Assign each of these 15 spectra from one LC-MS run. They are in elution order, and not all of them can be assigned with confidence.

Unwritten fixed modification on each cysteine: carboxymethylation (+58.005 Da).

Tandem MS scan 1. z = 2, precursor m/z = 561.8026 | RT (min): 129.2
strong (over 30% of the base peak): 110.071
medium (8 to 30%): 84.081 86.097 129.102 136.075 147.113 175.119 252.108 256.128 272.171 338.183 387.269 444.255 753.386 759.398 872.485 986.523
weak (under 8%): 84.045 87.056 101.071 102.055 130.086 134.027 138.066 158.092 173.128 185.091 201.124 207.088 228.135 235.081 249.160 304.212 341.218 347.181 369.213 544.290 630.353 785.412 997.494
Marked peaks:
y1	175.119
y4	444.255
y7	753.386
b2	185.091
b3	256.128
b4	369.213
y1-NH3	158.092
a3	228.135
a4	341.218
imm(L/I)	86.097
Best hit: SPALPPDPTAR selected as M+1 (0.99)
PTMs: none; Intensity explained: 29%; Measured neutral mass: 1121.591 Da (M+1 peak)

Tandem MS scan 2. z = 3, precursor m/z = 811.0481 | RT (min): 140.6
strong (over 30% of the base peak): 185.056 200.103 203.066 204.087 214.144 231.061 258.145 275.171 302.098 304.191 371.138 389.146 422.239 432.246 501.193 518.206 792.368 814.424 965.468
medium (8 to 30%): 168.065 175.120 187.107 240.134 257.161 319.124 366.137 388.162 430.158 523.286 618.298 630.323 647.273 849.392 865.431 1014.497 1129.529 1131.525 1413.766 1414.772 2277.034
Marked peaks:
y4	432.246
y6	618.298
y8	814.424
y10	1014.497
y11	1129.529
y17(2+)	865.431
y19(2+)	965.468
b2	231.061
b3	302.098
b4	430.158
b5	501.193
y2-H2O	258.145
a2	203.066
Best hit: DDAQAAEADASKKDEAPVADGVEK selected as M+1 (0.90)
PTMs: none; Intensity explained: 38%; Measured neutral mass: 2430.122 Da (M+1 peak)

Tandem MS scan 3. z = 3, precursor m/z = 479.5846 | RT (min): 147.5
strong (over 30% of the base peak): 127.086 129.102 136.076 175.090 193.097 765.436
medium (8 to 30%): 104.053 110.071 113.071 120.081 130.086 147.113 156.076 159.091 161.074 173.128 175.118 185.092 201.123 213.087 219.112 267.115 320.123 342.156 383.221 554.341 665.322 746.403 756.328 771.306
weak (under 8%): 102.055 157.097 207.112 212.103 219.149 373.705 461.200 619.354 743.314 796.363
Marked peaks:
y1	147.113
y5	554.341
y7	765.436
y7(2+)	383.221
y1-H2O	129.102
y1-NH3	130.086
a2	193.097
imm(Y)	136.076
Best hit: GYYSSLPNPRPGK selected as M+1 (0.65)
Measured neutral mass: 1435.732 Da (M+1 peak)

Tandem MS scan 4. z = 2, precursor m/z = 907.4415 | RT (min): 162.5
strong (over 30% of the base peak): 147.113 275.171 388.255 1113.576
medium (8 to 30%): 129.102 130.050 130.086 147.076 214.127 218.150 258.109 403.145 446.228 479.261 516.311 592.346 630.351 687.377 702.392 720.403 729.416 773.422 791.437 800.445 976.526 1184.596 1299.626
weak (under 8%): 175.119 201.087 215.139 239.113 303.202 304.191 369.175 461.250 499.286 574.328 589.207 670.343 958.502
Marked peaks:
y1	147.113
y3	303.202
y7	729.416
y8	800.445
y11	1113.576
y12	1184.596
y13	1299.626
y1-H2O	129.102
y1-NH3	130.086
b4-NH3	369.175
internal-SAED	403.145
Best hit: INSAEDAPSEAPTEVGVK (0.90)
PTMs: none; Intensity explained: 29%; Measured neutral mass: 1812.868 Da; Cleavage: one end was not made by the enzyme

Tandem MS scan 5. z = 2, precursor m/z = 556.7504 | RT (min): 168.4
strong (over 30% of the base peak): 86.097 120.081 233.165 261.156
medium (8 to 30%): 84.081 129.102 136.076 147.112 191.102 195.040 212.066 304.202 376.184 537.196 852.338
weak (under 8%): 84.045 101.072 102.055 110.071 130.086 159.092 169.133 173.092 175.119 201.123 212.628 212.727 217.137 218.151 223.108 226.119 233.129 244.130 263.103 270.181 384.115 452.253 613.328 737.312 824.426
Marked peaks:
y1	147.112
y4	537.196
y7	852.338
b2	261.156
b3	376.184
b6	737.312
y1-H2O	129.102
y1-NH3	130.086
y2-H2O	244.130
a2	233.165
internal-SI	201.123
internal-FD	263.103
imm(K-NH3)	84.081
imm(L/I)	86.097
imm(F)	120.081
Best hit: LFDSICNN(+0.98)K (0.65) / LFDSICN(+0.98)NK (0.30)
These differ only in where the modification sits.
Measured neutral mass: 1111.486 Da

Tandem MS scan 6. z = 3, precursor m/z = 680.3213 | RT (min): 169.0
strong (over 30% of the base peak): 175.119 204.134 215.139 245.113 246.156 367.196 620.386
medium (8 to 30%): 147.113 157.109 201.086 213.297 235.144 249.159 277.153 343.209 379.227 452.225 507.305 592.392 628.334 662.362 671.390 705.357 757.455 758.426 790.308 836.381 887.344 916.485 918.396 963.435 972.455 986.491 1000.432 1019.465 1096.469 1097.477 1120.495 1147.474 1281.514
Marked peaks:
y1	147.113
y2	204.134
y3	367.196
y6	790.308
y7	918.396
y8	1019.465
y9	1120.495
y10	1281.514
b5	507.305
b6	620.386
b7	757.455
b7(2+)	379.227
b14(2+)	836.381
a6	592.392
Best hit: RPPGVLHCTTKFCDYGK selected as M+1 (0.99)
PTMs: only the fixed ones; Intensity explained: 34%; Measured neutral mass: 2037.942 Da (M+1 peak)

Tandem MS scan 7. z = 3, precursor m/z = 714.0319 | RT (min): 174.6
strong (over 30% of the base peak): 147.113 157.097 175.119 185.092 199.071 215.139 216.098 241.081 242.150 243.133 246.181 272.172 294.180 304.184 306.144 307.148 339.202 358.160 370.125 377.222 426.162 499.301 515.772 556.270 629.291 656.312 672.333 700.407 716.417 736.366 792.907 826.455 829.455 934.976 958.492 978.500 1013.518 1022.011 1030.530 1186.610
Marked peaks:
y1	175.119
y2	272.172
y9	1030.530
y9(2+)	515.772
y12(2+)	672.333
y13(2+)	736.366
y14(2+)	792.907
y18(2+)	978.500
y19(2+)	1022.011
b2	185.092
b6	556.270
y9-NH3	1013.518
b5-NH3	426.162
a2	157.097
internal-QS	216.098
internal-LQ	242.150
Best hit: PSSGNLLQSPEPSYGPTRPR (0.90)
PTMs: none; Intensity explained: 43%; Measured neutral mass: 2139.074 Da

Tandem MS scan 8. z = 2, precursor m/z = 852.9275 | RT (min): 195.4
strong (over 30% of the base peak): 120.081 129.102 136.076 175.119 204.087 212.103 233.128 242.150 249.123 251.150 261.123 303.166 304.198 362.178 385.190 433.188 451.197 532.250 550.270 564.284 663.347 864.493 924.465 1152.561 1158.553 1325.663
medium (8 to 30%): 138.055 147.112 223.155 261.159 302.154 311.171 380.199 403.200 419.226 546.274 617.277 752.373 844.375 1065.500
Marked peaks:
y1	175.119
y13	1325.663
y13(2+)	663.347
b2	251.150
b3	380.199
b3-H2O	362.178
a2	223.155
Best hit: HLEPPDSLEAAEAGIR (0.55)
Measured neutral mass: 1703.840 Da

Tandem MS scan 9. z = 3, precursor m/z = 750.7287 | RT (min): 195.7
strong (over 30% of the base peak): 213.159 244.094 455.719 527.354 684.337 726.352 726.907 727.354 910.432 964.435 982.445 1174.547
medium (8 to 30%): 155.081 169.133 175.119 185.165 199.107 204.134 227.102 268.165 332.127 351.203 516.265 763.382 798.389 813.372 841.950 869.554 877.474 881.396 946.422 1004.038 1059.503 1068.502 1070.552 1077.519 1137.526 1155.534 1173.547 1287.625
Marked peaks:
y5	527.354
y9	869.554
y14(2+)	726.907
y16(2+)	841.950
y17(2+)	877.474
y20(2+)	1004.038
b2	244.094
Best hit: N(+0.98)QGPVATEPDKDQGSVVPGLLK (0.60) / NQ(+0.98)GPVATEPDKDQGSVVPGLLK (0.20) / NQGPVATEPDKDQGSVVPGLLK selected as M+1 (0.05)
The 1 Da shift has two readings: isotope or deamidation.
Measured neutral mass: 2249.164 Da

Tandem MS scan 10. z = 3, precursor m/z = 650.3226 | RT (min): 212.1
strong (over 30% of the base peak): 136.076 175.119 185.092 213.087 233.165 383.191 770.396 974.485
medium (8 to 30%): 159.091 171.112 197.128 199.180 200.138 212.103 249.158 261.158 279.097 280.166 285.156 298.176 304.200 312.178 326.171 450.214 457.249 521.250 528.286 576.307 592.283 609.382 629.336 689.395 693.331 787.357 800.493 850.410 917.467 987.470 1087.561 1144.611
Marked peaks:
y1	175.119
y6	576.307
y7	689.395
y8	850.410
y9	987.470
b2	212.103
a3	285.156
Best hit: NPTFM(+15.99)GLALHCIASVGSR selected as M+1 (0.90)
PTMs: oxidation on M5; Intensity explained: 15%; Measured neutral mass: 1947.946 Da (M+1 peak)

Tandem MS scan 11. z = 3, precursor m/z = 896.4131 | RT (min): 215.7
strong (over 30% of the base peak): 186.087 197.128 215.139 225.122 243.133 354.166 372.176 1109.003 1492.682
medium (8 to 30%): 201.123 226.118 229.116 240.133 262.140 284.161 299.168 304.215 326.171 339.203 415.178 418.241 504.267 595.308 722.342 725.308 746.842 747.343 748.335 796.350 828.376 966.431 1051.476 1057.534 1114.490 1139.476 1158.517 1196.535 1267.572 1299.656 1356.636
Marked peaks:
y2	262.140
y4	504.267
y6	748.335
y9	1139.476
y10	1267.572
y12	1492.682
y12(2+)	746.842
y13(2+)	828.376
y15(2+)	966.431
y17(2+)	1051.476
y18(2+)	1109.003
b2	243.133
b3	372.176
b2-H2O	225.122
b3-H2O	354.166
a2	215.139
internal-EV-CO	201.123
internal-PQ	226.118
internal-EV	229.116
y12(2+) isotope	747.343
Best hit: ELEVN(+0.98)GIEFYPQKEFDEDLEDK (0.98)
PTMs: deamidation on N5; Intensity explained: 61%; Measured neutral mass: 2686.217 Da

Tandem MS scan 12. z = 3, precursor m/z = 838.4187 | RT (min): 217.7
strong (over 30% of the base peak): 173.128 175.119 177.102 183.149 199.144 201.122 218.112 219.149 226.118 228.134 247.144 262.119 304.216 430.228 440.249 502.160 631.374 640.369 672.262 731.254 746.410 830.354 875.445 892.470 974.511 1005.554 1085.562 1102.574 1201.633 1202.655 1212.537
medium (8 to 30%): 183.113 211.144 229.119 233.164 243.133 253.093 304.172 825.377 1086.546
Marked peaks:
y1	175.119
y5	631.374
y6	746.410
y7	875.445
y8	974.511
y9	1102.574
y10	1201.633
b2	201.122
b5	430.228
b7	640.369
b13	1212.537
y9-NH3	1085.562
b2-H2O	183.113
a2	173.128
internal-PI-CO	183.149
internal-VV	199.144
internal-PI	211.144
internal-GAP	226.118
internal-VQ	228.134
internal-VE	229.119
internal-EL	243.133
internal-PCGAD	502.160
Best hit: VTTGAPIPCGADAVVQVEDTELIR selected as M+1 (0.90)
PTMs: only the fixed ones; Intensity explained: 63%; Measured neutral mass: 2512.234 Da (M+1 peak)

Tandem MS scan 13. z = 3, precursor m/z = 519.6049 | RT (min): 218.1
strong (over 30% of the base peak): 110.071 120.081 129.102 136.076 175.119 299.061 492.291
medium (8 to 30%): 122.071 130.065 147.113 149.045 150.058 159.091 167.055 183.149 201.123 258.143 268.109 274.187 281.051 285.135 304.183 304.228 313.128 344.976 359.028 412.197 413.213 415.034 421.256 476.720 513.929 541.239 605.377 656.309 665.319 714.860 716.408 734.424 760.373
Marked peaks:
y1	175.119
y2	274.187
y3	421.256
y4	492.291
y5	605.377
y6	734.424
y11(2+)	665.319
y12(2+)	714.860
b7(2+)	412.197
b8(2+)	476.720
y6-H2O	716.408
y11-H2O(2+)	656.309
parent-NH3(3+)	513.929
internal-SL	201.123
imm(F)	120.081
Best hit: KVESLLDELAFVR with a calcium ion in place of two protons (+37.947 Da); the site is not settled (0.90)
Measured neutral mass: 1555.793 Da

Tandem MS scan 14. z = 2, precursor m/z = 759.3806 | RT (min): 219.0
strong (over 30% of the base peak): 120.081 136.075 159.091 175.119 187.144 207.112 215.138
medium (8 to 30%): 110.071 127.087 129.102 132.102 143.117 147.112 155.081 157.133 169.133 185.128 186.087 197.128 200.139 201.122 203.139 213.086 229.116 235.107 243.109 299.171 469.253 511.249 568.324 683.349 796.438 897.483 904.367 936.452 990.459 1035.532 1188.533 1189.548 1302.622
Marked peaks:
y1	132.102
y2	203.139
b2	229.116
b8	904.367
y2-H2O	185.128
a2	201.122
imm(Y)	136.075
Best hit: LDNYDAPDIANIAI (0.75)
Measured neutral mass: 1516.747 Da

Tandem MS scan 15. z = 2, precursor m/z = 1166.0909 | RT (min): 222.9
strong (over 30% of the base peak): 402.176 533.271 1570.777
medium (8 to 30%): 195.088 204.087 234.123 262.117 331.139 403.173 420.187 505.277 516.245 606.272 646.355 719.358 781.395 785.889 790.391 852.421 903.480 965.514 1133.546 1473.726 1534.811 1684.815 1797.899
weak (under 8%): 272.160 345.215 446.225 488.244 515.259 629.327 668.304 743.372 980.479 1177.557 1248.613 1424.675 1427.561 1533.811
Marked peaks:
y6	606.272
y7	719.358
y8	790.391
y9	903.480
y12	1248.613
y14	1473.726
y15	1570.777
y15(2+)	785.889
y16	1684.815
y17	1797.899
b2	262.117
b4	420.187
b5	533.271
b6	646.355
b3-H2O	331.139
b4-H2O	402.176
b5-H2O	515.259
b5-NH3	516.245
b6-NH3	629.327
b7-NH3	743.372
a2	234.123
a5	505.277
internal-SAI	272.160
internal-PPQACI	668.304
Best hit: NFSAIINPPQACILAIGASEDK selected as M+1 (0.99)
PTMs: only the fixed ones; Intensity explained: 77%; Measured neutral mass: 2330.167 Da (M+1 peak)

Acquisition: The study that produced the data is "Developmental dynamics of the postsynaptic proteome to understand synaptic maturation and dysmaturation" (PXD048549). The study covers Callithrix jacchus and Mus musculus. Experimental condition: health: normal; time: adult; extract: postsynaptic density fraction. Proteolysis: trypsin. For these measurements the instrument was Q Exactive HF-X and fragmentation was done by HCD.